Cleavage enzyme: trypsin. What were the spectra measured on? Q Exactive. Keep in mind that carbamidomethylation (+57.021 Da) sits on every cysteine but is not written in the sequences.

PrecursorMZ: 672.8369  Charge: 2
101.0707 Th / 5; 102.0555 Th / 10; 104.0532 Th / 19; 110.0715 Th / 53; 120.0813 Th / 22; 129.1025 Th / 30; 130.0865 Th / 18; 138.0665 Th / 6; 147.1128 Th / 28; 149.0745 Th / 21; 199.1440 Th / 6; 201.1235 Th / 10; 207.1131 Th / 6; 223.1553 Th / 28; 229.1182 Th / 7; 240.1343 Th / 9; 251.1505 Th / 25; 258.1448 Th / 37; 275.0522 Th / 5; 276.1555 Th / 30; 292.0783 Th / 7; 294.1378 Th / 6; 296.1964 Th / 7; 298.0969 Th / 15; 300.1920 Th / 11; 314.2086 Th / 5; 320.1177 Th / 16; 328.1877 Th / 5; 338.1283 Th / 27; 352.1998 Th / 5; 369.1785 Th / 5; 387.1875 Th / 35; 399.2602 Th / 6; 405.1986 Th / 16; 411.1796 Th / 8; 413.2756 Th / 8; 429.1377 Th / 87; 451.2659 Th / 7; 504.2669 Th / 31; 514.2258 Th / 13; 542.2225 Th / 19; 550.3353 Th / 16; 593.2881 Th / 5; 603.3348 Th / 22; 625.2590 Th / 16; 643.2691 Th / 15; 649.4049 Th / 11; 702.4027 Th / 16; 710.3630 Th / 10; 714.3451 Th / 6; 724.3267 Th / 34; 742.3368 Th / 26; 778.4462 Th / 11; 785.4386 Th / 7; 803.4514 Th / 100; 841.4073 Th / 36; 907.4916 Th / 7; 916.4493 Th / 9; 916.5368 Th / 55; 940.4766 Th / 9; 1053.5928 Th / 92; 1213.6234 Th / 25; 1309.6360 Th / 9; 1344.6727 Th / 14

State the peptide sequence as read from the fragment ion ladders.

The precursor ion at m/z 672.8369 carries charge 2+, so its neutral mass is 1343.659 Da.

y series (read from the C-terminus; start 19.018, water plus a proton):
y1 147.1128: +128.0950 = K
y2 276.1555: +129.0427 = E
y3 405.1986: +129.0431 = E
y4 504.2669: +99.0683 = V
y5 603.3348: +99.0679 = V
y6 702.4027: +99.0679 = V
y7 803.4514: +101.0487 = T
y8 916.5368: +113.0854 = L/I
y9 1053.5928: +137.0560 = H
y10 1213.6234: +160.0306 = C(+57.02)
The whole peptide (MH+) lies 131.04 above the last y ion, matching M

The b series goes from the N-terminus, and its starting value is a proton (1.007):
b2 292.0783: +291.0710 = a mass that would fit C(+57.02) + M
b3 429.1377: +137.0594 = H
b4 542.2225: +113.0848 = L/I
b5 643.2691: +101.0466 = T
b6 742.3368: +99.0677 = V
b7 841.4073: +99.0705 = V
b8 940.4766: +99.0693 = V
Going from the last b ion to the whole peptide (MH+ minus water): 386.18 = an unresolved gap

The peptide MCHITVVVEEK is the match, with a theoretical mass of 1343.658 Da. Note that the steps do not separate L from I.

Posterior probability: 0.99
Identified fragments: y1 at 147.1128 | y2 at 276.1555 | y3 at 405.1986 | y4 at 504.2669 | y5 at 603.3348 | y6 at 702.4027 | y7 at 803.4514 | y8 at 916.5368 | y9 at 1053.5928 | y10 at 1213.6234 | b2 at 292.0783 | b3 at 429.1377 | b4 at 542.2225 | b5 at 643.2691 | b6 at 742.3368 | b7 at 841.4073 | b8 at 940.4766 | y1-18 at 129.1025 | y1-17 at 130.0865 | y2-18 at 258.1448 | y3-18 at 387.1875 | y7-18 at 785.4386 | b5-18 at 625.2590 | b6-18 at 724.3267 | a4 at 514.2258 | a6 at 714.3451 | p at 1344.6727 | internal VV at 199.1440 | internal TV at 201.1235 | internal HI-28 at 223.1553 | internal VE at 229.1182 | internal HI at 251.1505 | internal ITV-18 at 296.1964 | internal CH at 298.0969 | internal TVV at 300.1920 | internal ITV at 314.2086 | internal VVE at 328.1877 | internal HIT at 352.1998 | internal TVVV at 399.2602 | internal CHI at 411.1796 | internal ITVV at 413.2756 | internal HITV at 451.2659 | imm(E) at 102.0555 | imm(M) at 104.0532 | imm(H) at 110.0715